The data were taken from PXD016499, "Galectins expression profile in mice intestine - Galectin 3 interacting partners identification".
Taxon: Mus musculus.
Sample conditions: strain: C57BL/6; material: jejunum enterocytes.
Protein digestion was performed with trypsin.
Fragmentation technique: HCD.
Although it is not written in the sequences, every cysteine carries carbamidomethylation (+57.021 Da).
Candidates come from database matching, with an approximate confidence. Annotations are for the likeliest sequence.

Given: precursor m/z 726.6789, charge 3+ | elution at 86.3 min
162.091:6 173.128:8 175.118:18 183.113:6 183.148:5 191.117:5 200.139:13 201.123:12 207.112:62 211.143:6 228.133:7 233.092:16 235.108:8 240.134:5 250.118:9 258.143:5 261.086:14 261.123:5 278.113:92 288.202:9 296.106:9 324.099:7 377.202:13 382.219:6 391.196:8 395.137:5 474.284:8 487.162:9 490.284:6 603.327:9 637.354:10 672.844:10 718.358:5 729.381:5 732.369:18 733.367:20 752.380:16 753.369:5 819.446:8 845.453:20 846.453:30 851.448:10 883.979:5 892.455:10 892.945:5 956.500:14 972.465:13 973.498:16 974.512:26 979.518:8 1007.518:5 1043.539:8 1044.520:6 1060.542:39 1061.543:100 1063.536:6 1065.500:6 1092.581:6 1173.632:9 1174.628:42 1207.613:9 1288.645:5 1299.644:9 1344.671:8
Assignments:
207.112,a2
235.108,b2
258.143,y2-H2O
377.202,y3
395.137,b3
487.162,int. CYY
490.284,y4
637.354,y5
672.844,y11 2+
729.381,y12 2+
752.380,y6
851.448,y7
892.455,y14 2+
972.465,y15 2+
979.518,y8
1092.581,y9
1207.613,y10
1344.671,y11
Proposed sequence: SFCYYLHDLQVDFLTEK
Probability: 99%
Modified residues: only the fixed ones
Elemental formula: C101H144N22O30S
Theoretical neutral mass: 2177.0139 Da
Error: +0.4 ppm
Explained intensity: 24%
Protein match: Apoptotic protease-activating factor 1 (Apaf1, O88879)
Taxon: Mus musculus
Measured neutral mass: 2177.015 Da
Order not fixed by the main ion series: S1-F2, T15-K17